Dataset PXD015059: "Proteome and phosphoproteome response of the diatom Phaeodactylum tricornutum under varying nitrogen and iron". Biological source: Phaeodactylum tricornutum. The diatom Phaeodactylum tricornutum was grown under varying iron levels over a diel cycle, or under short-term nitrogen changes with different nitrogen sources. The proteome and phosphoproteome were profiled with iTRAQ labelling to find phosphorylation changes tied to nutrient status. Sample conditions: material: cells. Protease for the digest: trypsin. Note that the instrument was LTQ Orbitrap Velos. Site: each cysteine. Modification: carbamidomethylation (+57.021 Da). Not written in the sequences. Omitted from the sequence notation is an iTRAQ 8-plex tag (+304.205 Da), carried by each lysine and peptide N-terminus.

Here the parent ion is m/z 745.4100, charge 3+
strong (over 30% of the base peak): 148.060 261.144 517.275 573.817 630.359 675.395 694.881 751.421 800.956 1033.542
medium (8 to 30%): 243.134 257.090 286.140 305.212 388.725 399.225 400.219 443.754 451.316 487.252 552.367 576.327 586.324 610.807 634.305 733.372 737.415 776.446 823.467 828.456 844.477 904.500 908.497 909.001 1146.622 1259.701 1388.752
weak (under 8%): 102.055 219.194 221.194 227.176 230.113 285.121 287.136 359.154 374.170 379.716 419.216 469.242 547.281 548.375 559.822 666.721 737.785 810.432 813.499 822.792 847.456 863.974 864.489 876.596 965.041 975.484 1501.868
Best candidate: Q(deam)AAVTQELLEIISGASALD
Probability: 0.95
Chemical formula: C90[13C]7H164N23[15N]O35
Precursor error: +3.8 ppm
Explained intensity: 19%
Protein match: ATP synthase gamma chain, chloroplastic (ATPC, Q41075)
Protein's organism: Phaeodactylum tricornutum
Order taken from the database: Q1-A3, I12-D19
Ions assigned:
- immonium E, 102.055
- intact tag, 305.212
- b3, 576.327
- b4, 675.395
- y8, 733.372
- b5, 776.446
- y9-H2O, 828.456
- b6, 904.500
- y10, 975.484
- b7, 1033.542
- b8, 1146.622
- b9, 1259.701
- b10, 1388.752